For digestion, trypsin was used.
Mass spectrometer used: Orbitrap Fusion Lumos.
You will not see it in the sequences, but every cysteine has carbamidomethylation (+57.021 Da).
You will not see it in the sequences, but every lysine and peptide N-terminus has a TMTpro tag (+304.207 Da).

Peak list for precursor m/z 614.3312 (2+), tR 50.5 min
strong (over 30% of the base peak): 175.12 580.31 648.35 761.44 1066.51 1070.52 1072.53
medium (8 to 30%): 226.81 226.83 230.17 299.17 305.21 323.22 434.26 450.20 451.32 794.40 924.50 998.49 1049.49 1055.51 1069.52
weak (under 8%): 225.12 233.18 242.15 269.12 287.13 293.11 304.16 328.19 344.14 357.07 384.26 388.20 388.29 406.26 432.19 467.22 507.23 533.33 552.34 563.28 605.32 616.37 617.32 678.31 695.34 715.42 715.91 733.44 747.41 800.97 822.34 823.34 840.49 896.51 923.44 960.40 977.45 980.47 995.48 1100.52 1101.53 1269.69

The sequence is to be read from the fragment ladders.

The precursor ion (m/z 614.3312, charge 2+) has a neutral mass of 1226.648 Da.

The y series goes from the C-terminus, and its starting value is water plus a proton (19.018):
y1 175.12: +156.10 = R
y2 304.16: +129.04 = E
y3 467.22: +163.06 = Y
y4 580.31: +113.09 = L/I
y5 695.34: +115.03 = D
y6 794.40: +99.06 = V
The whole peptide (MH+) lies 433.26 above the last y ion, matching E with the terminal +304.21

From a start of one proton (1.007), the b ions read from the N-terminal end:
b1 434.26: +433.25 = E with the terminal +304.21
b2 533.33: +99.07 = V
b3 648.35: +115.02 = D
b4 761.44: +113.09 = L/I
b5 924.50: +163.06 = Y
Delta mass, final b ion to full peptide (MH+ minus water): 285.14 = possibly E + R, or V + W

EVDLYER is the matched peptide, and its calculated mass is 1226.647 Da. The ladders do not distinguish L from I.

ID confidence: 99%
Peaks accounted for:
175.12: y1
304.16: y2
467.22: y3
580.31: y4
695.34: y5
794.40: y6
434.26: b1
533.33: b2
648.35: b3
761.44: b4
924.50: b5
287.13: y2-NH3
450.20: y3-NH3
563.28: y4-NH3
678.31: y5-NH3
406.26: a1
733.44: a4
896.51: a5
605.32: prec-H2O²⁺
293.11: internal-YE
328.19: internal-VDL
305.21: intact tag